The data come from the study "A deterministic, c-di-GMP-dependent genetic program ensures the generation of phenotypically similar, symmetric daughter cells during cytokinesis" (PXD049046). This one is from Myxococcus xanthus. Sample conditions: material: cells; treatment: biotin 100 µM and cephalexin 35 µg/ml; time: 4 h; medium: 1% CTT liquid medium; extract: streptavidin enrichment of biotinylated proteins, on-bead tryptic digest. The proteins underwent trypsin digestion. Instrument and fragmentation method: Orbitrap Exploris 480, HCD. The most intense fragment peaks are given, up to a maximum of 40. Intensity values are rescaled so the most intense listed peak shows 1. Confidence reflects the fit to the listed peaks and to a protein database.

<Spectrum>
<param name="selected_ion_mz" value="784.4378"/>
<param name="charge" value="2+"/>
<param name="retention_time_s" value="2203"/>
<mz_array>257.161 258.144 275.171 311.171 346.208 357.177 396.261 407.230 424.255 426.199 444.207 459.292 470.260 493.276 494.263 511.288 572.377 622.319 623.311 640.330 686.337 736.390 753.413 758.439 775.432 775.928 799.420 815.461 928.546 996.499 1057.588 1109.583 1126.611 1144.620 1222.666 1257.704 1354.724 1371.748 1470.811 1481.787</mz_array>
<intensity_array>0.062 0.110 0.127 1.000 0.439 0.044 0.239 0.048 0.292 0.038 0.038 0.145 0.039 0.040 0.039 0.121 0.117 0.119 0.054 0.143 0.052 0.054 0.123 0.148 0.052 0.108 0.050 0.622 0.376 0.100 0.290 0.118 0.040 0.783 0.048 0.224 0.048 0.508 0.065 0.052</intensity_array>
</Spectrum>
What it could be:
1) PVNLSELGGELIAQK: 99%
Matched intensity: 96%; Bonds covered: 12 of 14; Source protein: TIGR00266 family protein (MXAN_0412, Q1DF90); Protein positions: 104-118; Protein's organism: Myxococcus xanthus; Residues the ladder does not order: G9-E10, Q14-K15
Peak labels: y(2)-H2O at 257.161, y(2)-NH3 at 258.144, y(2) at 275.171, b(3) at 311.171, y(3) at 346.208, internal ELGG at 357.177, a(4) at 396.261, b(4)-NH3 at 407.230, b(4) at 424.255, internal NLSE at 444.207, y(4) at 459.292, b(5)-H2O at 493.276, b(5)-NH3 at 494.263, b(5) at 511.288, y(5) at 572.377, b(6)-H2O at 622.319, b(6) at 640.330, b(7)-NH3 at 736.390, b(7) at 753.413, y(7) at 758.439, precursor-H2O^2+ at 775.432, precursor-NH3^2+ at 775.928, y(8) at 815.461, y(9) at 928.546, b(10) at 996.499, y(10) at 1057.588, b(11) at 1109.583, y(11)-H2O at 1126.611, y(11) at 1144.620, b(12) at 1222.666, y(12) at 1257.704, y(13)-NH3 at 1354.724, y(13) at 1371.748, y(14) at 1470.811